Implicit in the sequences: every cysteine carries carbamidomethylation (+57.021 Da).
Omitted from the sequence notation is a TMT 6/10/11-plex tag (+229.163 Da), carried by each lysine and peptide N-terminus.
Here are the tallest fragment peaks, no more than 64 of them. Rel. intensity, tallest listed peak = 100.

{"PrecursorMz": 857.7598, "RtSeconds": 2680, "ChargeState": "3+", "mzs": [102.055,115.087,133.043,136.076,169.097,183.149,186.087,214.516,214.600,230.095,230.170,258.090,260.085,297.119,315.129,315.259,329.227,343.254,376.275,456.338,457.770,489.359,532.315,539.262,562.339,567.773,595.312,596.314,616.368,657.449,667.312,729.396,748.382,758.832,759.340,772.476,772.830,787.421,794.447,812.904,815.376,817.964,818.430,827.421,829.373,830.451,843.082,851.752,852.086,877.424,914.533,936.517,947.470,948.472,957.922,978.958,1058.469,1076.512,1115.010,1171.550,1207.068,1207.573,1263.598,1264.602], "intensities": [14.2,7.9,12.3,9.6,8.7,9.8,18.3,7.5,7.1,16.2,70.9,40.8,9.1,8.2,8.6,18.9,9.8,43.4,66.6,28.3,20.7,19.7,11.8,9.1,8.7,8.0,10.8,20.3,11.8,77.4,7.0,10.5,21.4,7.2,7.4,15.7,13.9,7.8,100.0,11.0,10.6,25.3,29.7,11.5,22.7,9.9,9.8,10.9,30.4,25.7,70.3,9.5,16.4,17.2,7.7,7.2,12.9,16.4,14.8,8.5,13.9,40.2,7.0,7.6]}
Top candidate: unassigned

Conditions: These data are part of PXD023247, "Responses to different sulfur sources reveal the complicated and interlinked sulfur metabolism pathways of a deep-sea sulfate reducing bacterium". In terms of species, the sample is from Oceanidesulfovibrio marinus. Proteins were cut into peptides with trypsin. The spectra come from Q Exactive Plus, and fragmentation was by HCD.